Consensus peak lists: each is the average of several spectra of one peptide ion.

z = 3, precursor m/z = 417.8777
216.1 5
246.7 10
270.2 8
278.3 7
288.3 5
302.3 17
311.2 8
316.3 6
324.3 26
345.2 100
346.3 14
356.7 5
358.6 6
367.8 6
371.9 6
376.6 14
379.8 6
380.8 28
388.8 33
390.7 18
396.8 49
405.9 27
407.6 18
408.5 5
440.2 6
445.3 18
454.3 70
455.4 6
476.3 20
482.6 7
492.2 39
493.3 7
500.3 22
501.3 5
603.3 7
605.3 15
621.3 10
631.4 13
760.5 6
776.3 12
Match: LRTEMEM[+15.9949]GLR
Probability: 95%
Mods: oxidation on M7 | Formula: C50H90N16O17S2 | Theoretical neutral mass: 1250.6111 Da | Share of listed intensity explained: 57% | Protein: Hexokinase-1 (Hk1, P05708) | Location: 491-500 | Residues whose order the peaks leave open: L1-R2, T3-E4, L9-R10
Peak labels: y3 = 345.2; b7++ = 454.3; y4 = 492.2; b6++ = 380.8; b4 = 500.3; b7-H2O++ = 445.3; y5-H2O++ = 302.3; y6++ = 376.6; b5 = 631.4; y4++ = 246.7; y5 = 621.3; b2 = 270.2; y5++ = 311.2; y4 iso1 = 493.3; b5++ = 316.3; y6-H2O++ = 367.8; b6 = 760.5; y2 = 288.3; b4 iso1 = 501.3

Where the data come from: The sample was prepared from Rattus norvegicus. The peptide ions were fragmented by CID. Fragment tolerance: 0.5 m/z.